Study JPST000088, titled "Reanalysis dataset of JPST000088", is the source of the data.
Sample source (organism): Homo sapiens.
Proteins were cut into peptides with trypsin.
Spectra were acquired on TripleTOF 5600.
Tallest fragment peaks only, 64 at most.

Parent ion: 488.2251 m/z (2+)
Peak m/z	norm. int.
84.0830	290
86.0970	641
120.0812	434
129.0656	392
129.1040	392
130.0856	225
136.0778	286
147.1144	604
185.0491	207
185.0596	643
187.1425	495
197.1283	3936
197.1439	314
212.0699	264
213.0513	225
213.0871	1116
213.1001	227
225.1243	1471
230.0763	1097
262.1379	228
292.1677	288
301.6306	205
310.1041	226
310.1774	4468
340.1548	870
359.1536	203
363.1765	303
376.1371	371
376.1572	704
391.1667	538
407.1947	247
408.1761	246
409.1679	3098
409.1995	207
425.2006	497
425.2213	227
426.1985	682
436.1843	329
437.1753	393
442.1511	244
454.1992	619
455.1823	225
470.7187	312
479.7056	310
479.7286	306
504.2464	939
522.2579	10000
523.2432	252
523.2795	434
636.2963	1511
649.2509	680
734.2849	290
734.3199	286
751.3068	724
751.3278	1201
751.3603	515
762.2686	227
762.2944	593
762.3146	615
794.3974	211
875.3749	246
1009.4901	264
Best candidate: [Gln->pyro-Glu]-QIDNPDYK (0.99)
Modifications: cyclisation to pyroglutamate on the N-terminus; Chemical formula: C43H62N10O16; Precursor error: +1.1 ppm; Intensity explained: 69%; Cleavages seen: 6 of 7; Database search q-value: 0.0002; Source protein: Calreticulin (CALR, P27797); Protein positions: 279-286; Protein's organism: Homo sapiens; Order not shown by the fragments: Q1-I2
Explained peaks: 147.1144 (y_1 +K) | 310.1774 (y_2 +Y) | 425.2006 (y_3 +D) | 522.2579 (y_4 +P) | 636.2963 (y_5 +N) | 751.3278 (y_6 +D) | 225.1243 (b_2 +[Gln->pyro-Glu]-QI) | 340.1548 (b_3 +D) | 454.1992 (b_4 +N) | 129.1040 (y_1-H2O) | 130.0856 (y_1-NH3) | 292.1677 (y_2-H2O) | 407.1947 (y_3-H2O) | 408.1761 (y_3-NH3) | 504.2464 (y_4-H2O) | 734.2849 (y_6-NH3) | 436.1843 (b_4-H2O) | 437.1753 (b_4-NH3) | 649.2509 (b_6-NH3) | 197.1283 (a_2) | 426.1985 (a_4) | 479.7056 (precursor-NH3++) | 213.0871 (int(PD)) | 230.0763 (int(DN)) | 86.0970 (imm L/I) | 136.0778 (imm Y)